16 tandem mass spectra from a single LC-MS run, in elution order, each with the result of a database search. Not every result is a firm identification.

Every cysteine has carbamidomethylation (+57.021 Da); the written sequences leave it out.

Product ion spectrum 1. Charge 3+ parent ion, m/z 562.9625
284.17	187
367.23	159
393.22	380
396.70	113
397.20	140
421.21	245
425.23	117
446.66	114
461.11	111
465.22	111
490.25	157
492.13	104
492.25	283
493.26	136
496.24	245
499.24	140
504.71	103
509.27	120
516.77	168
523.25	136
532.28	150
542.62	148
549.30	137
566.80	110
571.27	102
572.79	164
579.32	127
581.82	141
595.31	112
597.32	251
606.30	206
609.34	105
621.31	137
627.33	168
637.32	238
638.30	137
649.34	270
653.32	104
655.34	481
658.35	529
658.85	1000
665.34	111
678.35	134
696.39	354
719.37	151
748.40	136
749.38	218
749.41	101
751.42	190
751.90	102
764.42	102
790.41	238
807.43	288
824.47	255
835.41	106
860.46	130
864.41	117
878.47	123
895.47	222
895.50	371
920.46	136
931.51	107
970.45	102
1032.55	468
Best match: DAGKPSVHAQVAELHK
Conf.: 90%
Other possibilities: none close
Precursor mass error: -11.4 ppm
Bonds covered: 7 of 15
Order taken from the database: D1-K4, P5-V7, A12-L14, H15-K16
Fragment ions: 284.17 -> y2; 396.70 -> b8++; 421.21 -> internal PSVH; 492.25 -> internal PSVHA; 496.24 -> b10++; 509.27 -> y4-NH3; 516.77 -> y9++; 572.79 -> b12-NH3++; 579.32 -> y5-H2O; 597.32 -> y5; 637.32 -> b7-H2O; 638.30 -> b7-NH3; 649.34 -> y12-H2O++; 655.34 -> b7; 658.35 -> y12++; 696.39 -> y6; 807.43 -> y7-NH3; 824.47 -> y7; 878.47 -> y8-NH3; 895.50 -> y8; 1032.55 -> y9

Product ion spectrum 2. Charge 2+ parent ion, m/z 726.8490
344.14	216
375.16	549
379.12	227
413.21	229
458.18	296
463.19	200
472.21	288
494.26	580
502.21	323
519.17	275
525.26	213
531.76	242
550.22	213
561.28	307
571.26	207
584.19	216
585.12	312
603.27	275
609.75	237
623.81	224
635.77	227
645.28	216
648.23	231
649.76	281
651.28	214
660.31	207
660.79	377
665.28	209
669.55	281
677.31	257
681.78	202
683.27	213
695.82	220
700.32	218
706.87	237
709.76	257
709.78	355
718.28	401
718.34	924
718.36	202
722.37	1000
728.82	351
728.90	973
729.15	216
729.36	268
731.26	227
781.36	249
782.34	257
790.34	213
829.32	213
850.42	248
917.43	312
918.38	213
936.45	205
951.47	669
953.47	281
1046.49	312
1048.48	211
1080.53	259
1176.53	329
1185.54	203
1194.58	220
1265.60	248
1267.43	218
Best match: TSANQTQDIIM(ox)SK
Conf.: 90%
Other possibilities: none close
Precursor mass error: -6.3 ppm
Bonds covered: 4 of 12
Order taken from the database: T1-Q5, D8-I9, I10-K13
Fragment ions: 494.26 -> y4; 531.76 -> y9-NH3++; 603.27 -> b6; 623.81 -> y11-H2O++; 718.34 -> p-NH3++; 722.37 -> y6; 829.32 -> b8-NH3; 850.42 -> y7; 951.47 -> y8; 1176.53 -> y10-NH3

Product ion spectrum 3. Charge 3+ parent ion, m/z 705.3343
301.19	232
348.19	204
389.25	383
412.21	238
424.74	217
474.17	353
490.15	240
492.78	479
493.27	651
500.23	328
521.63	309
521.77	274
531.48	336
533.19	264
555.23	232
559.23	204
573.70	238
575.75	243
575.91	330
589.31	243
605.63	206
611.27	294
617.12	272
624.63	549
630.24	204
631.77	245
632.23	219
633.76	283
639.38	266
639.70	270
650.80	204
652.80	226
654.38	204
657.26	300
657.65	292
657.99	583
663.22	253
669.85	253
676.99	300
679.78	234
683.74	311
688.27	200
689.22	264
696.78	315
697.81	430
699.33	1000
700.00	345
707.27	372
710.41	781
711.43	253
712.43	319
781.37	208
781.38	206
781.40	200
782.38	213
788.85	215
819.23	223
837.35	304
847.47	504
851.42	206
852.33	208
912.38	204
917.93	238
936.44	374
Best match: SGVGDHYALDDHHALHLTR
Conf.: 60%
Other possibilities: none close
Fragment ions: 389.25 -> y3; 492.78 -> y8++; 699.33 -> p-H2O+++; 781.40 -> y13++; 847.47 -> y7

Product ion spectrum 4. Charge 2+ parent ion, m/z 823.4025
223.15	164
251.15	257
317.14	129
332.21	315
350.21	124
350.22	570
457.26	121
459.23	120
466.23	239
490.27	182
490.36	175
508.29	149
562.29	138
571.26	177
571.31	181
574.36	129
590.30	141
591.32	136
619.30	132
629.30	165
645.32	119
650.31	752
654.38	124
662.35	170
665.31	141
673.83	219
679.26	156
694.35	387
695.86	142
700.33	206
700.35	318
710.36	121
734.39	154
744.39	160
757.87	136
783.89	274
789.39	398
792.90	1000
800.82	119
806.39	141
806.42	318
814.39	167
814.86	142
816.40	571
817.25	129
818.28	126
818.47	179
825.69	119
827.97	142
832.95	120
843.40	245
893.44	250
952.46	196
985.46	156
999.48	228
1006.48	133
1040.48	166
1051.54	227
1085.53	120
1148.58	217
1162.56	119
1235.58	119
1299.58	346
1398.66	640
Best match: LDAGHTVYQVSQAEK
Conf.: 99%
Other possibilities: none close
Precursor mass error: -12.3 ppm
Bonds covered: 8 of 14
Order taken from the database: L1-A3, H5-T6, S11-Q12, A13-K15
Fragment ions: 562.29 -> y5; 645.32 -> y11++; 650.31 -> b12++; 665.31 -> y12-NH3++; 673.83 -> y12++; 694.35 -> b7; 700.35 -> y13-H2O++; 757.87 -> y14-H2O++; 789.39 -> y7; 814.39 -> p-H2O++; 952.46 -> y8; 985.46 -> b9; 1051.54 -> y9

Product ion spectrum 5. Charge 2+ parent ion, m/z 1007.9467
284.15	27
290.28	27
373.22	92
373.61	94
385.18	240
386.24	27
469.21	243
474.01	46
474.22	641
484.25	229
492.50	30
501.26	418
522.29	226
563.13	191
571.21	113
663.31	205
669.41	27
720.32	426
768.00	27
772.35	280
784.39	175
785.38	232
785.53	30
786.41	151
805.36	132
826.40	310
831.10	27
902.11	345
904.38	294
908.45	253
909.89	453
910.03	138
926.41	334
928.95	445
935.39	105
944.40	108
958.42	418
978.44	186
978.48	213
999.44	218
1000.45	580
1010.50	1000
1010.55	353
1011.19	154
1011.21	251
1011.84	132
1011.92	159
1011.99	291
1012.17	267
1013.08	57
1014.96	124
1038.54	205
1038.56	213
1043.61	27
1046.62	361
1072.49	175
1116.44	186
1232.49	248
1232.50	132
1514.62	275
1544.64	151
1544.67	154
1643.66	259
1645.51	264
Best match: VPNYTSGSQHCPWEPQK
Conf.: 90%
Other possibilities: none close
Precursor mass error: -10.6 ppm
Bonds covered: 7 of 16
Order taken from the database: N3-Y4, T5-H10, P12-W13, P15-K17
Fragment ions: 474.22 -> b4; 501.26 -> y4; 784.39 -> y6; 909.89 -> y15++; 926.41 -> y7-H2O; 944.40 -> y7; 958.42 -> y16++; 999.44 -> p-NH3++; 1514.62 -> b13; 1643.66 -> b14

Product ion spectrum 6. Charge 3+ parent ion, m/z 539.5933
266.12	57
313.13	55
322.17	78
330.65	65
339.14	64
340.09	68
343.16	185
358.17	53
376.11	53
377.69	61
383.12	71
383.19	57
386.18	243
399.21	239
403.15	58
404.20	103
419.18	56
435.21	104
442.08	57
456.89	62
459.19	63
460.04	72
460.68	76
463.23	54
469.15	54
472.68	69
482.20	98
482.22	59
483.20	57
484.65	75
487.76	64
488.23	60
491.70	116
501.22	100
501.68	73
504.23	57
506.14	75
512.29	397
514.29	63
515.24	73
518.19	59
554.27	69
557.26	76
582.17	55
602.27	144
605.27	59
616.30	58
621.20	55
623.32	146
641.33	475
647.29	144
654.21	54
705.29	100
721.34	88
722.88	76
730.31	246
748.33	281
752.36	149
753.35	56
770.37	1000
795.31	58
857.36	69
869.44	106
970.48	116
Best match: TFHFNTVEEIHSR
Conf.: 99%
Other possibilities: none close
Precursor mass error: -10.0 ppm
Bonds covered: 8 of 12
Order taken from the database: T1-F2, F4-N5, H11-R13
Fragment ions: 386.18 -> b3; 399.21 -> y3; 456.89 -> y11+++; 512.29 -> y4; 515.24 -> b4-H2O; 616.30 -> y10++; 623.32 -> y5-H2O; 641.33 -> y5; 647.29 -> b5; 730.31 -> b6-H2O; 748.33 -> b6; 752.36 -> y6-H2O; 753.35 -> y6-NH3; 770.37 -> y6; 869.44 -> y7; 970.48 -> y8

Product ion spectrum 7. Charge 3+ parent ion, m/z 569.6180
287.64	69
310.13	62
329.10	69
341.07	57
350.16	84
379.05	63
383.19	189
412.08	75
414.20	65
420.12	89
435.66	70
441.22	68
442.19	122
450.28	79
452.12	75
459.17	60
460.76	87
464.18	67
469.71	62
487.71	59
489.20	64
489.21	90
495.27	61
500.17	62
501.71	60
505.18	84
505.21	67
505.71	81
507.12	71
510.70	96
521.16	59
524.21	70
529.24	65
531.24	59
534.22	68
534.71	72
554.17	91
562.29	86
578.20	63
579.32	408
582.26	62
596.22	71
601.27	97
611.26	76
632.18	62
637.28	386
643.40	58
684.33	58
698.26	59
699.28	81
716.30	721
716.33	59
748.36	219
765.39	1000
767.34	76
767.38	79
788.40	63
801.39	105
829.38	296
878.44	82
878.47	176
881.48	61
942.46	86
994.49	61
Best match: KEDDIDLLGEEFRK
Conf.: 90%
Other possibilities: none close
Precursor mass error: -11.8 ppm
Bonds covered: 6 of 13
Order taken from the database: K1-I5, G9-E10, F12-K14
Fragment ions: 383.19 -> y6++; 450.28 -> y3; 459.17 -> internal DDID; 562.29 -> y4-NH3; 579.32 -> y4; 601.27 -> b5; 699.28 -> b6-NH3; 716.30 -> b6; 748.36 -> y6-NH3; 765.39 -> y6; 801.39 -> a7; 829.38 -> b7; 878.47 -> y7; 942.46 -> b8

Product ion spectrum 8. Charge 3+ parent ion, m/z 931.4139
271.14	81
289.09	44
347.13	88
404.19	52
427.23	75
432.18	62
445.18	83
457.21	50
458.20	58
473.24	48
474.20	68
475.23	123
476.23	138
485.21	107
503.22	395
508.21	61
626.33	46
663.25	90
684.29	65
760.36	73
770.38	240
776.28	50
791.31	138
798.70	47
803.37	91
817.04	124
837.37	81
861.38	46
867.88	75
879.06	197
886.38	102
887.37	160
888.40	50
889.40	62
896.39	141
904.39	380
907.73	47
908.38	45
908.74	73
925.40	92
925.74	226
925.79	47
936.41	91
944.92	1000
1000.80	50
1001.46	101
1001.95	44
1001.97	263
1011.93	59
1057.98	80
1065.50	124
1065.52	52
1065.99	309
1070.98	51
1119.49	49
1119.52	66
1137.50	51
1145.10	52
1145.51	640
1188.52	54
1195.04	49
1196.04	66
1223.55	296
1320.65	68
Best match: ASGMGVCQLPGESHYVSFDGSNHSIR
Conf.: 90%
Other possibilities: none close
Precursor mass error: -8.7 ppm
Bonds covered: 13 of 25
Order taken from the database: S2-M4, S13-V16, S17-D19, G20-S21, N22-R26
Fragment ions: 289.09 -> internal CQ; 347.13 -> b4; 445.18 -> internal GVCQ; 475.23 -> a6; 485.21 -> b6-H2O; 503.22 -> b6; 508.21 -> internal PGESH; 626.33 -> y5; 663.25 -> b7; 770.38 -> y7; 791.31 -> b8; 803.37 -> y14++; 837.37 -> b16++; 867.88 -> y15++; 886.38 -> b9-H2O; 887.37 -> b9-NH3; 896.39 -> y16++; 904.39 -> b9; 907.73 -> y25+++; 925.40 -> p-H2O+++; 925.74 -> p-NH3+++; 936.41 -> y17-NH3++; 944.92 -> y17++; 1001.46 -> b10; 1011.93 -> b19++; 1065.50 -> y19++; 1065.99 -> y19++ M+1; 1119.52 -> y10; 1145.51 -> y20++; 1195.04 -> y21++; 1223.55 -> y22++

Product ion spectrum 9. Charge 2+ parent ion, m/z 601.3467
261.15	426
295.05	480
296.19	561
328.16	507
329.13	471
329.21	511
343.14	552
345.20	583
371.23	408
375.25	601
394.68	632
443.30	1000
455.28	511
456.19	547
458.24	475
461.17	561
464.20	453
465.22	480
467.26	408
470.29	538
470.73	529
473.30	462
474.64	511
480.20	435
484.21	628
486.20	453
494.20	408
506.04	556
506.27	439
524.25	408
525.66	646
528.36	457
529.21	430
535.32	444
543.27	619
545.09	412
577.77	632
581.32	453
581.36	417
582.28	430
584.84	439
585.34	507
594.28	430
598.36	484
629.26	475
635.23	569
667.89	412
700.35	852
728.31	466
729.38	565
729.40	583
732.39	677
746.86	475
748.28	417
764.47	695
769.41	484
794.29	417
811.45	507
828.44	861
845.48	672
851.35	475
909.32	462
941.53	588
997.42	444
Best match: KDLIQMVLNK
Conf.: 90%
Other possibilities: none close
Precursor mass error: -9.3 ppm
Bonds covered: 6 of 9
Order taken from the database: K1-L3, N9-K10
Fragment ions: 261.15 -> y2; 470.29 -> b4; 473.30 -> y4; 581.32 -> b5-NH3; 598.36 -> b5; 729.40 -> b6; 732.39 -> y6; 811.45 -> b7-NH3; 828.44 -> b7; 845.48 -> y7; 941.53 -> b8

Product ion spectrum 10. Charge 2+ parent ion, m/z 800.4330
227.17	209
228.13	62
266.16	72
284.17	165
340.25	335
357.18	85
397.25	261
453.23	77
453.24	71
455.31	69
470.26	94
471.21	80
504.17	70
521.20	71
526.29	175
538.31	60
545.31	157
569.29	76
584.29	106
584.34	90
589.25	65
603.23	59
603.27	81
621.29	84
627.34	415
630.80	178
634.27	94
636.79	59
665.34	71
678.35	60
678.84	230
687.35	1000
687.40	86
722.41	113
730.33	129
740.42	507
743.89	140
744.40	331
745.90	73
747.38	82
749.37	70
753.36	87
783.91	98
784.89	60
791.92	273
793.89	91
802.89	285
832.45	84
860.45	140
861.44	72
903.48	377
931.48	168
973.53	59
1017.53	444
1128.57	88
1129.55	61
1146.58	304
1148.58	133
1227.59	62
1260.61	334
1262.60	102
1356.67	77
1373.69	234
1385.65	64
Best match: LILNENYLTELHK
Conf.: 99%
Other possibilities: none close
Precursor mass error: -9.6 ppm
Bonds covered: 11 of 12
Order taken from the database: H12-K13
Fragment ions: 227.17 -> b2; 266.16 -> y2-H2O; 284.17 -> y2; 340.25 -> b3; 397.25 -> y3; 470.26 -> internal ILNE; 471.21 -> internal LNEN; 526.29 -> y4; 627.34 -> y5; 630.80 -> y10++; 678.35 -> y11-H2O++; 678.84 -> y11-NH3++; 687.35 -> y11++; 722.41 -> y6-H2O; 740.42 -> y6; 743.89 -> y12++; 791.92 -> p-NH3++; 832.45 -> a7; 860.45 -> b7; 903.48 -> y7; 973.53 -> b8; 1017.53 -> y8; 1128.57 -> y9-H2O; 1129.55 -> y9-NH3; 1146.58 -> y9; 1260.61 -> y10; 1356.67 -> y11-NH3; 1373.69 -> y11

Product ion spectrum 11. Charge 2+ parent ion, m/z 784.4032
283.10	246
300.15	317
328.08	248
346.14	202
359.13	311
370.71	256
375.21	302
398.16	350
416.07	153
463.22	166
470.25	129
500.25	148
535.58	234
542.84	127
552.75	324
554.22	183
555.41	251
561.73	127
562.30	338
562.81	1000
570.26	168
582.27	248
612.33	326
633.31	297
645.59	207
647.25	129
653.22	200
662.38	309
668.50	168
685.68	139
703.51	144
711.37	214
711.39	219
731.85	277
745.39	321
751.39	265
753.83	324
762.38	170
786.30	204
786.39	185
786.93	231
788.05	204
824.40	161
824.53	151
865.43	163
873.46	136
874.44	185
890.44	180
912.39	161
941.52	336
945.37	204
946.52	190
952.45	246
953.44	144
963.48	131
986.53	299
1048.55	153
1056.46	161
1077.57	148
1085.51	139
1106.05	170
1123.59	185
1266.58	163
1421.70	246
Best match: MDVVHLQEQLDLK
Conf.: 90%
Other possibilities: none close
Precursor mass error: -10.0 ppm
Bonds covered: 7 of 12
Order taken from the database: M1-V3, Q9-L12
Fragment ions: 346.14 -> b3; 562.30 -> y9++; 582.27 -> b5; 711.37 -> b12++; 745.39 -> y6; 873.46 -> y7; 952.45 -> b8; 986.53 -> y8; 1123.59 -> y9; 1421.70 -> b12

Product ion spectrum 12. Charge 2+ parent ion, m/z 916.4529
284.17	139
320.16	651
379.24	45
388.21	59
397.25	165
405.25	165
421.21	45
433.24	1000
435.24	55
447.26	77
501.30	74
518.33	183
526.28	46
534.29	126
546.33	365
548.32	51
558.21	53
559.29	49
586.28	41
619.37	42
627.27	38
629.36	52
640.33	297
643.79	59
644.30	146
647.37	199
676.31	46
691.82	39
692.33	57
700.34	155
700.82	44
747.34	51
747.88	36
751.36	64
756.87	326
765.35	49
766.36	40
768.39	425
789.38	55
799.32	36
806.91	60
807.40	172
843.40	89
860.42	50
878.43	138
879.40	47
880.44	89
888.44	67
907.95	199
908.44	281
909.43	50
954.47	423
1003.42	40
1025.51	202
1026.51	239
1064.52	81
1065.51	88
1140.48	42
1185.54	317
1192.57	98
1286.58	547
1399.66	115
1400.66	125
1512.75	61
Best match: GYVLITCAWQNEIHK
Conf.: 99%
Other possibilities: none close
Precursor mass error: -9.5 ppm
Bonds covered: 12 of 14
Order taken from the database: G1-V3
Fragment ions: 284.17 -> y2; 320.16 -> b3; 397.25 -> y3; 405.25 -> a4; 433.24 -> b4; 518.33 -> a5; 526.28 -> y4; 546.33 -> b5; 619.37 -> a6; 629.36 -> b6-H2O; 640.33 -> y5; 643.79 -> y10++; 647.37 -> b6; 691.82 -> y11-NH3++; 692.33 -> y11-NH3++ M+1; 700.34 -> y11++; 747.88 -> y12-H2O++; 751.36 -> y6-NH3; 756.87 -> y12++; 768.39 -> y6; 789.38 -> b7-H2O; 807.40 -> b7; 843.40 -> b14++; 860.42 -> b8-H2O; 878.43 -> b8; 907.95 -> p-NH3++; 908.44 -> p-NH3++ M+1; 954.47 -> y7; 1025.51 -> y8; 1026.51 -> y8 M+1; 1064.52 -> b9; 1185.54 -> y9; 1192.57 -> b10; 1286.58 -> y10; 1399.66 -> y11; 1400.66 -> y11 M+1; 1512.75 -> y12

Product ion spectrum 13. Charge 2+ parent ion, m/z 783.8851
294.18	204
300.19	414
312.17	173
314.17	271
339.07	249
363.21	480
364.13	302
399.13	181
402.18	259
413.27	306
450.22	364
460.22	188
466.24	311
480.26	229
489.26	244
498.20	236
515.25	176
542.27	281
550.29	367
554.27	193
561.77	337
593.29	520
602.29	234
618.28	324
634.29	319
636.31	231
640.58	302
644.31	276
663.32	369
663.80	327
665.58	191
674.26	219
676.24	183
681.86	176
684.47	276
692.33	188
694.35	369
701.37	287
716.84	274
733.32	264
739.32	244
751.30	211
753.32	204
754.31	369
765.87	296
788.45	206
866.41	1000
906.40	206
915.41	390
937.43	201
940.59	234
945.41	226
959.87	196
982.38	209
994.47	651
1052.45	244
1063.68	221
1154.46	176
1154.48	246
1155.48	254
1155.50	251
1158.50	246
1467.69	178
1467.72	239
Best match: VSIICQLCNANFK
Conf.: 99%
Other possibilities: none close
Precursor mass error: -8.8 ppm
Bonds covered: 8 of 12
Order taken from the database: S2-I3, N9-N11, F12-K13
Fragment ions: 294.18 -> y2; 300.19 -> b3; 402.18 -> internal ICQ; 413.27 -> b4; 593.29 -> y5; 634.29 -> y10++; 701.37 -> b6; 753.32 -> y6; 866.41 -> y7; 994.47 -> y8; 1154.48 -> y9; 1155.48 -> y9 M+1; 1467.72 -> y12

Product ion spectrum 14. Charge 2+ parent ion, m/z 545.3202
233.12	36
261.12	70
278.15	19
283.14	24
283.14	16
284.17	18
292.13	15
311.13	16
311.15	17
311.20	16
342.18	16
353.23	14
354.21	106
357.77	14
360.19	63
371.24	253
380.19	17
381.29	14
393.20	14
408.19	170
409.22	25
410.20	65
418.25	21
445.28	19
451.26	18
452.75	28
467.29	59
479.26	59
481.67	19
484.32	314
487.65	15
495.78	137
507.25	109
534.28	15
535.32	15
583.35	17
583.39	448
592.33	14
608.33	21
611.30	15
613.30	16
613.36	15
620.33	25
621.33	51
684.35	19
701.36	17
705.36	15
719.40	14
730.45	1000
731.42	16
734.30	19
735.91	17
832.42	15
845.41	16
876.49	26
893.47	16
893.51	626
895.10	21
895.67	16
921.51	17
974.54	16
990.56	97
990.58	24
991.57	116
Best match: VPYFVLPVR
Conf.: 99%
Other possibilities: none close
Precursor mass error: -11.4 ppm
Bonds covered: 6 of 8
Order taken from the database: P7-R9
Fragment ions: 233.12 -> internal PY-CO; 261.12 -> internal PY; 311.13 -> internal YF; 342.18 -> b3-H2O; 354.21 -> y3-NH3; 360.19 -> b3; 371.24 -> y3; 408.19 -> internal PYF; 410.20 -> internal YFV; 467.29 -> y4-NH3; 479.26 -> a4; 484.32 -> y4; 495.78 -> y8++; 507.25 -> b4; 583.39 -> y5; 620.33 -> internal PYFVL; 719.40 -> b6; 730.45 -> y6; 876.49 -> y7-NH3; 893.51 -> y7; 990.56 -> y8; 991.57 -> y8 M+1

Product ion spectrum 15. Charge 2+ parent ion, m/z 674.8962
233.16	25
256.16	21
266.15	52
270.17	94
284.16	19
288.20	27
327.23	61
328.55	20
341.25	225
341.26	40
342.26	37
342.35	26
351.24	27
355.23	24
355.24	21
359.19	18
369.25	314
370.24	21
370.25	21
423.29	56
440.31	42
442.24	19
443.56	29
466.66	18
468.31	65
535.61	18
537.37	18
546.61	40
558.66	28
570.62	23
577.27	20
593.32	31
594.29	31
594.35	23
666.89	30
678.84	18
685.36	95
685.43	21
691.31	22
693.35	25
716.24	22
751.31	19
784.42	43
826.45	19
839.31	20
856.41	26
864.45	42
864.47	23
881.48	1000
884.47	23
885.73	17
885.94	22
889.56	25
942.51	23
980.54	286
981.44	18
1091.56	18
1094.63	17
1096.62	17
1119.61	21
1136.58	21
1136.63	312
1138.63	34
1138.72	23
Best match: LVGVVPVSYFIR
Conf.: 90%
Other possibilities: none close
Precursor mass error: -10.1 ppm
Bonds covered: 6 of 11
Order taken from the database: L1-V2, G3-V4, S8-F10, I11-R12
Fragment ions: 256.16 -> internal VGV; 266.15 -> internal PVS-H2O; 284.16 -> internal PVS; 288.20 -> y2; 351.24 -> b4-H2O; 369.25 -> b4; 468.31 -> b5; 594.29 -> internal PVSYF; 685.36 -> y5; 784.42 -> y6; 864.45 -> y7-NH3; 881.48 -> y7; 980.54 -> y8; 1119.61 -> y10-NH3; 1136.63 -> y10

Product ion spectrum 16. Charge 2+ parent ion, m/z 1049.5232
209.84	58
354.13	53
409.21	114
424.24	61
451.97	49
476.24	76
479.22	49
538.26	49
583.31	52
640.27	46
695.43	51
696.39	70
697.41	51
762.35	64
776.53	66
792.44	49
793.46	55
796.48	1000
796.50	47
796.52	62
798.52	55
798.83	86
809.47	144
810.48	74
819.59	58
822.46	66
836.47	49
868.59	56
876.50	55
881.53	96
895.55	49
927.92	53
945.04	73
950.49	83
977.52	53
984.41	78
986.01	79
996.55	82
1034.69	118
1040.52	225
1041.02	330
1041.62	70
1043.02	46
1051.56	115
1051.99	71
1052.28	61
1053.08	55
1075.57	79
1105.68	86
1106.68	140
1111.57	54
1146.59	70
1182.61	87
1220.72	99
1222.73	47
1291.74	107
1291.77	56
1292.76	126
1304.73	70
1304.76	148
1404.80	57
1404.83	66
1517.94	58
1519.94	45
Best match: EALHSDWLPFELLASGGQK
Conf.: 60%
Other possibilities: none close
Fragment ions: 476.24 -> y5; 538.26 -> b5; 1040.52 -> p-H2O++; 1041.02 -> p-NH3++

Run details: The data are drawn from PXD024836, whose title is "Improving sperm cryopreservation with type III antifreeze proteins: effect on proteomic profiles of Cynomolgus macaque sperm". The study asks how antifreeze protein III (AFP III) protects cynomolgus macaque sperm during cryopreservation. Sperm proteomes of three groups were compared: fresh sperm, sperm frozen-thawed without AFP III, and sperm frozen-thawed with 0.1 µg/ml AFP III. Sample details: organism: Macaca fascicularis; material: sperm. Peptides were produced with trypsin as the protease. Mass spectrometer used: timsTOF Pro.